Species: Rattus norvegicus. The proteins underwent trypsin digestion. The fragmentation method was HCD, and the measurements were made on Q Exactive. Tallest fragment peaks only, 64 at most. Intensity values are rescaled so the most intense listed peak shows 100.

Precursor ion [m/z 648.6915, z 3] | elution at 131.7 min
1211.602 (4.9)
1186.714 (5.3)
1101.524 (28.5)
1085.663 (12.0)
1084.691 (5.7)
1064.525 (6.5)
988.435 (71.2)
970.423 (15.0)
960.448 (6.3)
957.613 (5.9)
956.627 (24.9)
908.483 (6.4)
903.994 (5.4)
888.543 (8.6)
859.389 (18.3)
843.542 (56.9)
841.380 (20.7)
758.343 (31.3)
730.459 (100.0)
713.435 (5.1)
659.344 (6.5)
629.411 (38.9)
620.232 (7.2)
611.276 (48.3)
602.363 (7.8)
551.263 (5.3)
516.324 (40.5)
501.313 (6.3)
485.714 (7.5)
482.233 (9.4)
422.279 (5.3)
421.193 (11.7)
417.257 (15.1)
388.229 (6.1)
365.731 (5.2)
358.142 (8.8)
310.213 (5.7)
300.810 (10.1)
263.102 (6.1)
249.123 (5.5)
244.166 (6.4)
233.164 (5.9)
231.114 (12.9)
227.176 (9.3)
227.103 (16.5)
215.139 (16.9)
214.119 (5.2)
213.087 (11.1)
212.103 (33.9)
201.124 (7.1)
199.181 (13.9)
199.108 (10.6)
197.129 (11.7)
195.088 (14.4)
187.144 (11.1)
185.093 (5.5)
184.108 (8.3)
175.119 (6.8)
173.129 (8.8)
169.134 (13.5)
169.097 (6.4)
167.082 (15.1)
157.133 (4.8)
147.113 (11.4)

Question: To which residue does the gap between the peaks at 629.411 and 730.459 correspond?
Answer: The gap equals 101.048 and corresponds to threonine (T), which has a residue mass of 101.048.

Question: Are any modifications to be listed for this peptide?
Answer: No modification to report.

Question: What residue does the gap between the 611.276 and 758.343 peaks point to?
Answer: Observed 147.067, residue mass 147.068, matched to phenylalanine (F).

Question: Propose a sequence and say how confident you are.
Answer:
* HGSSLEFTELLTLVNRK: 99%

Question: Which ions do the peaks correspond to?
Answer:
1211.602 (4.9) [n/a]
1186.714 (5.3) [y10]
1101.524 (28.5) [b10]
1085.663 (12.0) [y9]
1084.691 (5.7) [n/a]
1064.525 (6.5) [n/a]
988.435 (71.2) [b9]
970.423 (15.0) [b9-H2O]
960.448 (6.3) [n/a]
957.613 (5.9) [n/a]
956.627 (24.9) [y8]
908.483 (6.4) [n/a]
903.994 (5.4) [y16++]
888.543 (8.6) [n/a]
859.389 (18.3) [b8]
843.542 (56.9) [y7]
841.380 (20.7) [b8-H2O]
758.343 (31.3) [b7]
730.459 (100.0) [y6]
713.435 (5.1) [y6-NH3]
659.344 (6.5) [n/a]
629.411 (38.9) [y5]
620.232 (7.2) [n/a]
611.276 (48.3) [b6]
602.363 (7.8) [n/a]
551.263 (5.3) [b10++]
516.324 (40.5) [y4]
501.313 (6.3) [n/a]
485.714 (7.5) [b9-H2O++]
482.233 (9.4) [b5]
422.279 (5.3) [y7++]
421.193 (11.7) [b8-H2O++]
417.257 (15.1) [y3]
388.229 (6.1) [n/a]
365.731 (5.2) [y6++]
358.142 (8.8) [n/a]
310.213 (5.7) [n/a]
300.810 (10.1) [n/a]
263.102 (6.1) [n/a]
249.123 (5.5) [FT internal]
244.166 (6.4) [n/a]
233.164 (5.9) [n/a]
231.114 (12.9) [FT-H2O internal]
227.176 (9.3) [LL internal]
227.103 (16.5) [n/a]
215.139 (16.9) [LT internal]
214.119 (5.2) [VN internal]
213.087 (11.1) [n/a]
212.103 (33.9) [n/a]
201.124 (7.1) [SL internal]
199.181 (13.9) [LL-CO internal]
199.108 (10.6) [n/a]
197.129 (11.7) [LT-H2O internal]
195.088 (14.4) [b2]
187.144 (11.1) [LT-CO internal]
185.093 (5.5) [n/a]
184.108 (8.3) [n/a]
175.119 (6.8) [n/a]
173.129 (8.8) [SL-CO internal]
169.134 (13.5) [n/a]
169.097 (6.4) [n/a]
167.082 (15.1) [n/a]
157.133 (4.8) [n/a]
147.113 (11.4) [y1]

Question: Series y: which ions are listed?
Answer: y1, y3, y4, y5, y6, y7, y8, y9, y10 and y16.

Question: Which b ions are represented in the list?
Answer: b2, b5, b6, b7, b8, b9 and b10.

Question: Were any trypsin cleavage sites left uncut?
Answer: 1, namely after R16.